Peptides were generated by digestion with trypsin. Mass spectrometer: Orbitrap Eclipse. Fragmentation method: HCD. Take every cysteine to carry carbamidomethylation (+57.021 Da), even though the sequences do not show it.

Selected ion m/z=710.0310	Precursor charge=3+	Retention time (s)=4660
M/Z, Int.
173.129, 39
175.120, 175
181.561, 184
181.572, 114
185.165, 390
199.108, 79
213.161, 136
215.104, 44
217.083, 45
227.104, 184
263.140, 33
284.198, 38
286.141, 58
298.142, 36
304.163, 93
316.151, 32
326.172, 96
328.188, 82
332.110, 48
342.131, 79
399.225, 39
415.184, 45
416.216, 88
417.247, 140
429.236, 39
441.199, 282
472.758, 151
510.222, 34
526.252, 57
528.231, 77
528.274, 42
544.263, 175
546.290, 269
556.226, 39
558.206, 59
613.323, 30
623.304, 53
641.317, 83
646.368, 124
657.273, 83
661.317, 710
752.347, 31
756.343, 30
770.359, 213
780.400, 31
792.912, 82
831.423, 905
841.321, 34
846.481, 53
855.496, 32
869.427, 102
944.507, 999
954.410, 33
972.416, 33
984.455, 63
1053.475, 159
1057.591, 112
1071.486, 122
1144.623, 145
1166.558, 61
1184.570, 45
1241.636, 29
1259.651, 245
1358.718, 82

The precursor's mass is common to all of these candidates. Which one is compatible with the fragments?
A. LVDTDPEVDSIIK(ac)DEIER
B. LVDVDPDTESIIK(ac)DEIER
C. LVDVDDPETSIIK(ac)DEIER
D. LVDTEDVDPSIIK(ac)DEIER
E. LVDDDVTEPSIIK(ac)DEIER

The answer is A, LVDTDPEVDSIIK(ac)DEIER. Count of matched b and y ions: 24 for A, 16 for B, 16 for C, 17 for D and 16 for E.

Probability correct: 99%
Marked peaks: 944.507 is y7; 831.423 is y6; 661.317 is y5; 185.165 is a2; 441.199 is int. DPEV; 546.290 is y4; 1259.651 is y10; 770.359 is b7; 227.104 is int. PE; 175.120 is y1; 544.263 is b5; 1053.475 is b10-H2O; 472.758 is y7(2+); 1144.623 is y9; 417.247 is y3; 213.161 is b2; 1071.486 is b10; 1057.591 is y8; 869.427 is b8; 326.172 is int. PEV; 304.163 is y2; 416.216 is y6(2+); 641.317 is b6; 1358.718 is y11; 792.912 is y13(2+); 328.188 is b3; 199.108 is int. PE-CO; 342.131 is int. DPE; 528.231 is int. PEVDS; 984.455 is b9; 1166.558 is b11-H2O; 286.141 is int. K(ac)D; 526.252 is b5-H2O; 623.304 is b6-H2O; 332.110 is int. DTD; 1184.570 is b11; 415.184 is int. K(ac)DE; 217.083 is int. DT; 215.104 is int. VD; 528.274 is y4-H2O; 399.225 is int. IK(ac)D; 429.236 is b4; 284.198 is int. IK(ac); 298.142 is int. VDT-H2O; 316.151 is int. VDT; 752.347 is b7-H2O; 613.323 is a6; 1241.636 is y10-H2O